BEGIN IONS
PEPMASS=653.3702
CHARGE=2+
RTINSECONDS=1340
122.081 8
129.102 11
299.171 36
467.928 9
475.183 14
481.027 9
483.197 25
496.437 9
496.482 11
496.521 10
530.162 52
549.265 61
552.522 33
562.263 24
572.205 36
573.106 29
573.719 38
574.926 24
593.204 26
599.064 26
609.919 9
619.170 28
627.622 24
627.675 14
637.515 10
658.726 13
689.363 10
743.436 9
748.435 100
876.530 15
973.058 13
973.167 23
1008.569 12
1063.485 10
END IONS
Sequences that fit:
* IGQMKPVTIYR (good)
Modifications: none | Error: -1.2 ppm | Intensity explained: 19% | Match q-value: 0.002 | Measured neutral mass: 1304.726 Da
Identified fragments:
| m/z | ion |
|---|---|
| 299.171 | b3 |
| 748.435 | y6 |
| 876.530 | y7 |

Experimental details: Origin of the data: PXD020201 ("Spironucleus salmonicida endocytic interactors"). Sample species: Spironucleus salmonicida. Recorded for this sample: extract: native anti-HA co-immunoprecipitation eluate. Peptides were generated by digestion with trypsin. Which instrument? Orbitrap Fusion Lumos.